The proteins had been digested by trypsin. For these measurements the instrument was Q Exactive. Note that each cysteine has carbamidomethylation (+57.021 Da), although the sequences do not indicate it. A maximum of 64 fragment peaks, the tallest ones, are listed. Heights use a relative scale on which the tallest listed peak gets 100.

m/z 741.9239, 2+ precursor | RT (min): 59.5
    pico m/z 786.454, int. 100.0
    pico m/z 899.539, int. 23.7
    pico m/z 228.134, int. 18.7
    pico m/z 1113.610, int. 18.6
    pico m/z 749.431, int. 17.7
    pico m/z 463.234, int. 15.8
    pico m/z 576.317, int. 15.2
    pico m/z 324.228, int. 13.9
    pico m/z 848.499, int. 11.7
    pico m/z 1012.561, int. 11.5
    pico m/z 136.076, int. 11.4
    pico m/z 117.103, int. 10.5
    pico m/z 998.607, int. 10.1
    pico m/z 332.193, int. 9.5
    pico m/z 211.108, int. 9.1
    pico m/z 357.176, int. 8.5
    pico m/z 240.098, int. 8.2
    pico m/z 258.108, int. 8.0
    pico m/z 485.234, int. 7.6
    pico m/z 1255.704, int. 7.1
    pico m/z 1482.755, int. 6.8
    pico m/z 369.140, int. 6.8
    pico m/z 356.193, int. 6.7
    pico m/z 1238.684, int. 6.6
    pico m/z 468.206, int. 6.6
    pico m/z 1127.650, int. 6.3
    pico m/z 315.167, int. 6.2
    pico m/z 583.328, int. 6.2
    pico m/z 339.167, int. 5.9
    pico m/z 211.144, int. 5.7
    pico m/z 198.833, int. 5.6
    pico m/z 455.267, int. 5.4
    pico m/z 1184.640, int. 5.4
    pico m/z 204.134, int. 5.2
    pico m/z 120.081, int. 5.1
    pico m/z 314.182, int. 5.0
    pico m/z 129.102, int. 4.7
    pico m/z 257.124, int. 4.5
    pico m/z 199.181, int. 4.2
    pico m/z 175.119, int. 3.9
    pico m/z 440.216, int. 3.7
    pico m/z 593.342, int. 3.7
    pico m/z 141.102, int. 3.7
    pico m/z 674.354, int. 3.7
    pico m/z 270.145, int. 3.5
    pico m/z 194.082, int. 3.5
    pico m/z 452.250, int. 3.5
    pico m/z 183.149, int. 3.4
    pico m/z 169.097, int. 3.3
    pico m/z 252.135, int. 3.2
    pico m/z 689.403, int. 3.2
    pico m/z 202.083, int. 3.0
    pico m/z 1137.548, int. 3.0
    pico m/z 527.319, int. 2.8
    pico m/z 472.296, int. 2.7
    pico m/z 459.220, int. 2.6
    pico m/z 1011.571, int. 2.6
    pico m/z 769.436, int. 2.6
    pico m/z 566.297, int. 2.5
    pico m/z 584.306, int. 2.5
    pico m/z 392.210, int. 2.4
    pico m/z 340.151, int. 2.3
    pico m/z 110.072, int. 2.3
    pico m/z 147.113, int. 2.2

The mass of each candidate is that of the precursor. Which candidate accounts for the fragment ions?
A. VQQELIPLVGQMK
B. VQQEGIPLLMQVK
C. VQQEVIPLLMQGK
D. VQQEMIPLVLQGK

C, VQQEVIPLLMQGK. The b and y ions that match come to 8 for A, 7 for B, 15 for C and 9 for D.

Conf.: very high
Peak annotations: 786.454 y7; 899.539 y8; 228.134 b2; 463.234 y4; 576.317 y5; 324.228 internal IPL; 998.607 y9; 332.193 y3; 211.108 b2-NH3; 357.176 internal QEV; 240.098 internal QE-H2O; 258.108 internal QE; 485.234 b4; 1255.704 y11; 356.193 b3; 1238.684 y11-NH3; 468.206 b4-NH3; 1127.650 y10; 315.167 y3-NH3; 583.328 internal PLLMQ; 339.167 b3-NH3; 211.144 internal IP; 455.267 internal PLLM; 204.134 y2; 314.182 y3-H2O; 129.102 y1-H2O; 257.124 internal QQ; 183.149 internal IP-CO; 689.403 y6; 566.297 b5-H2O; 584.306 b5; 147.113 y1